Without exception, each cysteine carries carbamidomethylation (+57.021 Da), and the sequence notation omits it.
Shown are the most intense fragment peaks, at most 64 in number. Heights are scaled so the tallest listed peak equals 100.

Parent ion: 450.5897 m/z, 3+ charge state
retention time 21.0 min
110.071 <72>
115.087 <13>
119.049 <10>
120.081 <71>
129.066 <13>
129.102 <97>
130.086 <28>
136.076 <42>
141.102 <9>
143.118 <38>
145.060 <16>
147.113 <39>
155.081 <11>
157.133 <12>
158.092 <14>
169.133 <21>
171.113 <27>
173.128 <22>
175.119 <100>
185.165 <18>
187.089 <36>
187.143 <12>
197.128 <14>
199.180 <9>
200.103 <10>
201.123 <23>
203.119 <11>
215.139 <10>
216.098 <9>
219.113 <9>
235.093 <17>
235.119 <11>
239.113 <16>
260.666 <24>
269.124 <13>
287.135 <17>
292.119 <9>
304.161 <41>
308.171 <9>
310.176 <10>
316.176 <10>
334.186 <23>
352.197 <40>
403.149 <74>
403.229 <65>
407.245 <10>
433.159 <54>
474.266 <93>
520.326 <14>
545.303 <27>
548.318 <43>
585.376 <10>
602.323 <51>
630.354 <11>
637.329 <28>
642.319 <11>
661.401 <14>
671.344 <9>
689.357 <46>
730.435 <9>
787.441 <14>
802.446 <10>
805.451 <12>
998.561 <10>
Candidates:
1. ITHPVLSGAAVER [99%]
Modified residues: none | Calculated mass: 1348.7463 Da | Bond coverage: 10 of 12 | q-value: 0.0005 | Precursor neutral mass: 1348.747 Da
Assigned peaks: 110.071 immonium H; 129.066 internal-GA; 143.118 internal-AV-CO; 145.060 internal-SG; 158.092 y1-NH3; 171.113 internal-AV; 173.128 internal-LS-CO; 175.119 y1; 187.143 a2; 197.128 b2-H2O; 200.103 internal-GAA; 201.123 internal-LS; 215.139 b2; 216.098 internal-SGA; 235.119 internal-HP; 239.113 internal-TH; 287.135 y2-NH3; 304.161 y2; 334.186 b3-H2O; 352.197 b3; 403.229 y3; 474.266 y4; 520.326 a5; 545.303 y5; 548.318 b5; 602.323 y6; 661.401 b6; 671.344 y7-H2O; 689.357 y7; 787.441 b8-H2O; 802.446 y8; 805.451 b8; 998.561 y10

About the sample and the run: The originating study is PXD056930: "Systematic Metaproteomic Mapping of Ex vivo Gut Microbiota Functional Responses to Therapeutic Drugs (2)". Conditions of this sample: organism: human gut metagenome; material: feces (ex vivo cultured gut microbiota). The digesting enzyme was trypsin. Spectra from Orbitrap Exploris 480, fragmentation method HCD.